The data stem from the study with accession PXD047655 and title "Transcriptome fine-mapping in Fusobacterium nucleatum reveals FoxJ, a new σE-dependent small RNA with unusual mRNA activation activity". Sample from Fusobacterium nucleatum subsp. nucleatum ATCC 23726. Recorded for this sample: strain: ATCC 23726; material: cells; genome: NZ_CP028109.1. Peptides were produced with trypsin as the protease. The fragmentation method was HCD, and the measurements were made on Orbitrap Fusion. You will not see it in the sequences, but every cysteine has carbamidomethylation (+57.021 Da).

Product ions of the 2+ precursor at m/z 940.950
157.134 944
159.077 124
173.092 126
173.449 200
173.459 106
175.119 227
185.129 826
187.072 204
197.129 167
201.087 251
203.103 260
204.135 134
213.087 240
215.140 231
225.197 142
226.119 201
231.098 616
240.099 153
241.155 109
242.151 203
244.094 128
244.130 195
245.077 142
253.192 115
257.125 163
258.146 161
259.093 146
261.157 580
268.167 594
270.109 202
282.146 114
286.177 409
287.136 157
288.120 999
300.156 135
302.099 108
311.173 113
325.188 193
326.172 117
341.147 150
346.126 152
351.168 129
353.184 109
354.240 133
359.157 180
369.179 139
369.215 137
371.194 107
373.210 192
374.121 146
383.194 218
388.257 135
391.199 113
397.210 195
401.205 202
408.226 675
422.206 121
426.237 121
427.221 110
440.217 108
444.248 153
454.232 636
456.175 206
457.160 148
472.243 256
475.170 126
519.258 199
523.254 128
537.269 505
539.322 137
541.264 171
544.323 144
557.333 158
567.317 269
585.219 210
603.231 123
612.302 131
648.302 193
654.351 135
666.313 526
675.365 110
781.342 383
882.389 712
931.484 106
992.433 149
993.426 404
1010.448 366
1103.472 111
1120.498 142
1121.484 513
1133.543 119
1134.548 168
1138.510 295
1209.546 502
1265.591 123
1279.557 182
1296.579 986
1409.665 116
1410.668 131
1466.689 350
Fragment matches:
  157.134 a2
  159.077 internal SA
  185.129 b2
  187.072 internal EG
  197.129 internal LT-H2O
  203.103 internal TE-CO
  213.087 internal TE-H2O
  215.140 internal LT
  231.098 internal TE
  244.130 y2-NH3
  245.077 internal DE
  257.125 internal QQ
  258.146 internal GLS
  259.093 internal EE
  261.157 y2
  268.167 b3-H2O
  270.109 internal TEG-H2O
  282.146 internal EGL-H2O
  286.177 b3
  287.136 internal SAQ
  288.120 internal TEG
  300.156 internal EGL
  346.126 internal TDE
  374.121 internal DEE
  391.199 y3-NH3
  397.210 b4-H2O
  401.205 internal LTEG
  408.226 y3
  444.248 a5
  454.232 b5-H2O
  472.243 b5
  475.170 internal TDEE
  519.258 y4-H2O
  537.269 y4
  567.317 b6-H2O
  648.302 y5-H2O
  654.351 b7-H2O
  666.313 y5
  781.342 y6
  882.389 y7
  992.433 y8-H2O
  993.426 y8-NH3
  1010.448 y8
  1120.498 y9-H2O
  1121.484 y9-NH3
  1138.510 y9
  1209.546 y10
  1279.557 y11-NH3
  1296.579 y11
  1409.665 y12
  1410.668 y12 13C
  1466.689 y13
Ranking:
#1 ALTEGLSAQQTDEEFNK | 0.99
Mods: none
Explained intensity: 71%
Source protein: Fructose-bisphosphate aldolase class 1 (fda, Q8RGH3)
Measured neutral mass: 1879.885 Da
Likely also present: AEIDGEMSDQQMGLQAR (2+), giving y1 175.119, b2 201.087, y5 544.323, y6 675.365, y8 931.484, y10 1133.543